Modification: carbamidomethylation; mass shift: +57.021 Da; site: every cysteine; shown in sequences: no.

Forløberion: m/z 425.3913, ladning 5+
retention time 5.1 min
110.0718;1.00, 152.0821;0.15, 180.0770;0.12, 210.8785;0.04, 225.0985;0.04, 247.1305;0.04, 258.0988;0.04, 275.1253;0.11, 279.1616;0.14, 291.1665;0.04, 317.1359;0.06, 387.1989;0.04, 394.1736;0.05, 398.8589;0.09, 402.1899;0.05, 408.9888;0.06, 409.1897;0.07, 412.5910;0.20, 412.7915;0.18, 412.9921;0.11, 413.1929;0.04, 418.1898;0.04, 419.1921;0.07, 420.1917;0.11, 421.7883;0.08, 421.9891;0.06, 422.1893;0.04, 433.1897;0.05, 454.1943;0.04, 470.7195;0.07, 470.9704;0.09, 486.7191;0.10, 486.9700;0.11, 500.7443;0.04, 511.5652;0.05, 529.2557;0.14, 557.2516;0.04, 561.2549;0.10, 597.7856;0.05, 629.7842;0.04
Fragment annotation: {"110.0718": "immonium H", "152.0821": "a1", "180.0770": "b1", "225.0985": "y2-H2O", "247.1305": "int. HH-CO", "275.1253": "int. HH", "317.1359": "b2", "420.1917": "y10+++", "421.7883": "precursor-H2O^5", "421.9891": "precursor-NH3^5", "422.1893": "precursor-NH3^5 13C", "433.1897": "b6++", "454.1943": "b3", "511.5652": "y12+++", "557.2516": "y13+++", "561.2549": "y9++", "629.7842": "y10++"}
Potential peptides:
* [Acetyl]-HHHHHHHHHHRHSSSH	strong, 90%
Calculated monoisotopic mass: 2121.9253 Da; Explained intensity: 53%; From protein: Protein FAM76B (FAM76B, Q5HYJ3); Position in protein: 171-186; Species: Homo sapiens; Order not shown by the fragments: H8-H16

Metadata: Origin (species): Homo sapiens. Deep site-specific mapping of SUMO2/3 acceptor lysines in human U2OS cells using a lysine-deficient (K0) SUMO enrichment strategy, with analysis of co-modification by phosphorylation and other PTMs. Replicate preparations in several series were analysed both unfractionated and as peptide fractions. Note that fragmentation was by HCD.